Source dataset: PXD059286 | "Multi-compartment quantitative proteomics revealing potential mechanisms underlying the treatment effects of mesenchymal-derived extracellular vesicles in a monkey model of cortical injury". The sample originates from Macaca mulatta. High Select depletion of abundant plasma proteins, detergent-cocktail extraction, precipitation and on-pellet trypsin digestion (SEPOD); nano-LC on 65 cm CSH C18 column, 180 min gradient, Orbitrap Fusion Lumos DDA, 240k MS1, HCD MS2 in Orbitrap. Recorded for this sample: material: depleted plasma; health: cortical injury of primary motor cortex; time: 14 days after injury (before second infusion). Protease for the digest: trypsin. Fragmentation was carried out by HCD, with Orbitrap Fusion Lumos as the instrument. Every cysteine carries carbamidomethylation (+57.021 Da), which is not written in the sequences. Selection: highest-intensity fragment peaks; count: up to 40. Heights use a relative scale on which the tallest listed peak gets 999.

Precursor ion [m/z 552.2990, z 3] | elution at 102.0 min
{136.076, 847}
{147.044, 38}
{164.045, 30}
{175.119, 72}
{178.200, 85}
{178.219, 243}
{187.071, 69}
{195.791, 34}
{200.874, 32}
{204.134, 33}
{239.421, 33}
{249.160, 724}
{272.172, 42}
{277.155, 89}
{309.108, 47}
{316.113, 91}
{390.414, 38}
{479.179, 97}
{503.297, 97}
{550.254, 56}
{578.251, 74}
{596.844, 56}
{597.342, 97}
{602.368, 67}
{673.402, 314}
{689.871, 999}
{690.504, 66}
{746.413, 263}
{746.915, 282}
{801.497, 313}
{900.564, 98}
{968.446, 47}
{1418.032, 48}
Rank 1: YLGEEYVKAVTNLR [high]
Chemical formula: C75H119N19O23
Calculated monoisotopic mass: 1653.8726 Da
Mass error: +1.5 ppm
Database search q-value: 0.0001
Protein: Serotransferrin (TF, A0A5K1UJL3)
Position in protein: 669-682
Observed mass: 1653.875 Da
Peak annotations:
mz,ion
689.871,y12(2+)
136.076,Imm-Y
249.160,a2
673.402,y6
801.497,y7
746.915,y13(2+) iso1
746.413,y13(2+)
900.564,y8
479.179,internal-GEEY
503.297,y4
316.113,internal-GEE
277.155,b2
175.119,y1
187.071,internal-GE
602.368,y5
596.844,y10(2+)